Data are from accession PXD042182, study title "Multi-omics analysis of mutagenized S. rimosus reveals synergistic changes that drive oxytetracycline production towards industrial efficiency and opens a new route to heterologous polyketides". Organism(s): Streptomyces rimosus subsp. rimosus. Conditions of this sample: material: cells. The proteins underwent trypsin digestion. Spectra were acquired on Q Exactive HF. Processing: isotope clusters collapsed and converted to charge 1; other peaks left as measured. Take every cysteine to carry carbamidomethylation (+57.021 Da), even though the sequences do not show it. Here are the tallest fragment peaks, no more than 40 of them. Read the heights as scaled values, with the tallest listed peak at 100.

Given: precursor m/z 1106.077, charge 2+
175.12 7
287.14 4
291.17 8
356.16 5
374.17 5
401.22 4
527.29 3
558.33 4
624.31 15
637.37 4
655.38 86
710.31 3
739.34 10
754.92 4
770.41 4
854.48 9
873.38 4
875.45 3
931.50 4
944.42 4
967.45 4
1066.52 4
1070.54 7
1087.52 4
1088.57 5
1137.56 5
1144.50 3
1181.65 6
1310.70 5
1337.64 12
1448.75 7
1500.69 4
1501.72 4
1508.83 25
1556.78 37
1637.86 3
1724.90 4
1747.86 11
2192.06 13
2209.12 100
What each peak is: 291.17 [y3], 558.33 [y6], 655.38 [y7], 770.41 [y8], 1508.83 [y15], 754.92 [y15 2+], 1724.90 [y17], 287.14 [b3], 374.17 [b4], 1556.78 [b15], 637.37 [y7-H2O], 356.16 [b4-H2O]
Match: SAQSLSEPEASLKLDPPAVSGK
Assignment confidence: 0.90
PTMs: none | Explained intensity: 42% | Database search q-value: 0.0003 | Protein match: TQXA domain-containing protein (SRIMR7_26685, A0ABY3Z6I0) | Protein positions: 185-206 | Organism: Streptomyces rimosus | Stretches of unproven order: S1-Q3, S6-E7, P8-L14, P17-V19, S20-K22